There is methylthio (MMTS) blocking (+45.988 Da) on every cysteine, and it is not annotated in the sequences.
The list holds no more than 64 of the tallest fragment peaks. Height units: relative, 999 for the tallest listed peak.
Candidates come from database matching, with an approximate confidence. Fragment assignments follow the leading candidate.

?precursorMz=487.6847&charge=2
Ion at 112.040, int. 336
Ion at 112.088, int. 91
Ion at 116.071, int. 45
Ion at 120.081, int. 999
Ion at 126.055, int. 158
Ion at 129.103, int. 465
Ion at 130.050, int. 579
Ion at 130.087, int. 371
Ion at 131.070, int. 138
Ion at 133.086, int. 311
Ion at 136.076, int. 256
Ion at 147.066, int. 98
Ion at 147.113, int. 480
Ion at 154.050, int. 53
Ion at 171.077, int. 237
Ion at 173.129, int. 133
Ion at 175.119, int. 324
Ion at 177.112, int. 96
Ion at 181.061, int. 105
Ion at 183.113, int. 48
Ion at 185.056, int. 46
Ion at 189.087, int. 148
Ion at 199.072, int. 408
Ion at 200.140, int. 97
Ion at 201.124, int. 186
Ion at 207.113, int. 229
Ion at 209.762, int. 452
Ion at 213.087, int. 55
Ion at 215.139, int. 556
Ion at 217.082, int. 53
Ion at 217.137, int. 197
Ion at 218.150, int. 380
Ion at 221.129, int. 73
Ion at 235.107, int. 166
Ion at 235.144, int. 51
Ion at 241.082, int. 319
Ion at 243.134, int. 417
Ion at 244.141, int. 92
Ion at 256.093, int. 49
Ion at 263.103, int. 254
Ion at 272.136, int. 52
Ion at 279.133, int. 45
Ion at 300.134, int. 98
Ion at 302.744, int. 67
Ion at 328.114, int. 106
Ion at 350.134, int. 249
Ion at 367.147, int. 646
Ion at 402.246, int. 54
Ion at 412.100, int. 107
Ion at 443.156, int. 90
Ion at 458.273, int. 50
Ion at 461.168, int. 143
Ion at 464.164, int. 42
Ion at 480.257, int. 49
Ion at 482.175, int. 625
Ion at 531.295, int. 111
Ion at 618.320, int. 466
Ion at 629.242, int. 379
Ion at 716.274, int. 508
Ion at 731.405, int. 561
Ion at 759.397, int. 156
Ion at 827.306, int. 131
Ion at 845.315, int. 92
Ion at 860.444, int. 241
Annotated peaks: 147.113 [y_1]; 218.150 [y_2]; 367.147 [y_3]; 482.175 [y_4]; 629.242 [y_5]; 716.274 [y_6]; 845.315 [y_7]; 130.050 [b_1]; 129.103 [y_1-H2O]; 130.087 [y_1-NH3]; 200.140 [y_2-H2O]; 201.124 [y_2-NH3]; 464.164 [y_4-H2O]; 827.306 [y_7-H2O]; 241.082 [b_2-H2O]; 328.114 [b_3-H2O]; 350.134 [internal SFD]; 412.100 [internal FDC]; 120.081 [F immonium]
Sequences that fit: {"(+42.01)-SESFDCAK": 0.99}
PTMs: acetylation on the N-terminus
Formula: C39H59N9O16S2
Calculated mass: 973.3521 Da
Mass error: +2.8 ppm
Backbone bonds with an ion: 7 of 7
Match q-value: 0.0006
Protein: Four and a half LIM domains protein 3 (FHL3, Q13643)
Location: 2-9
Species: Homo sapiens
Precursor neutral mass: 973.355 Da
Stretches of unproven order: none

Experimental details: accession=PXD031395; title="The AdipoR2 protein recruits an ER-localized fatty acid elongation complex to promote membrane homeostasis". The study covers Caenorhabditis elegans and Homo sapiens. Conditions of this sample: strain: HEK293; material: cells; genotype: HA::AdipoR2 stable expression; extract: anti-HA immunoprecipitate; method: Q Exactive HF, HCD. Peptides were generated by digestion with trypsin. The spectra were recorded with HCD fragmentation.